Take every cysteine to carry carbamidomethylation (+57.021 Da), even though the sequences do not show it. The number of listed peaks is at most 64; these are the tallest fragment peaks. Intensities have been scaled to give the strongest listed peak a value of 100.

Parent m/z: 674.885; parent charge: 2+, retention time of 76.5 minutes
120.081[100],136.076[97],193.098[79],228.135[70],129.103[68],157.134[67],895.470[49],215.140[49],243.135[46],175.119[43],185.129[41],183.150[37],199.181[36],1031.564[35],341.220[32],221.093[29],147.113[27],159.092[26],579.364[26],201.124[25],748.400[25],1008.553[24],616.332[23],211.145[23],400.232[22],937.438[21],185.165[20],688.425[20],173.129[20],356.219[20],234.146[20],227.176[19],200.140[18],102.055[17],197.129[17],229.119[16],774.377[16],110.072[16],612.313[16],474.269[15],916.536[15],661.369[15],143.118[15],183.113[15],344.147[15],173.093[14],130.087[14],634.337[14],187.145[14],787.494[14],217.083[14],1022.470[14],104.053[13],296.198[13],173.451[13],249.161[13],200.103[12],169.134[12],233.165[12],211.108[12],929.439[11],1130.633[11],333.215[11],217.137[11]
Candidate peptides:
1. LNLLFSPEFLR (confidence 99%)
Modified residues: none | Monoisotopic mass: 1347.7551 Da | Explained intensity: 24% | Cleavages seen: 6 of 10 | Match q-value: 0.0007 | Precursor neutral mass: 1347.755 Da
Fragment assignments: E immonium = 102.055 | F immonium = 120.081 | y1 = 175.119 | a2 = 200.140 | b2-NH3 = 211.108 | b2 = 228.135 | b3 = 341.220 | y5 = 661.369 | y6 = 748.400 | y7 = 895.470 | y8 = 1008.553

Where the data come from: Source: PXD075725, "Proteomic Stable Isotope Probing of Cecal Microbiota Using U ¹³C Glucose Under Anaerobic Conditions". The sample: organism: mouse cecal microbiota; treatment: 100% U-13C glucose labelling; medium: deoxygenated M9 medium with 0.3 g/L sodium thioglycolate; setting: anaerobic incubation. Protease for the digest: trypsin. How were the spectra acquired? On Orbitrap Fusion Lumos, using HCD.